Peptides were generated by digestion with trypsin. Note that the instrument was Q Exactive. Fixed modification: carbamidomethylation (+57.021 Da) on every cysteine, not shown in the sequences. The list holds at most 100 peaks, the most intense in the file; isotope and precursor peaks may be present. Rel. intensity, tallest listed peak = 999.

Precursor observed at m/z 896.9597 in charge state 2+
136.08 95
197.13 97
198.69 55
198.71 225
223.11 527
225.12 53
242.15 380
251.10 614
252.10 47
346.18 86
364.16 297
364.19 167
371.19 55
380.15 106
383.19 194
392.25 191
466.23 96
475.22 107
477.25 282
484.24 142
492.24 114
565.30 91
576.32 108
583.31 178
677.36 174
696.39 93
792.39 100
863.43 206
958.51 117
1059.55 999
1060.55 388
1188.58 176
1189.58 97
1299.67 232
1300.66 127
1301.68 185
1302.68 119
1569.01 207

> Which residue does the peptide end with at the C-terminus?
Lysine, written K.

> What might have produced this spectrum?
SYIQLEPVADTVICGK
Posterior probability: 0.99

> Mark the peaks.
immonium Y = 136.08 | int. PV = 197.13 | a_2 = 223.11 | int. IQ = 242.15 | b_2 = 251.10 | b_2 isotope = 252.10 | b_3-H2O = 346.18 | y_3 = 364.16 | b_3 = 364.19 | int. QLE = 371.19 | int. PVAD = 383.19 | b_4-NH3 = 475.22 | y_4 = 477.25 | int. PVADT = 484.24 | b_4 = 492.24 | y_5 = 576.32 | int. PVADTV = 583.31 | y_6 = 677.36 | y_7 = 792.39 | y_8 = 863.43 | y_10 = 1059.55 | y_10 isotope = 1060.55 | y_12 = 1301.68 | y_12 isotope = 1302.68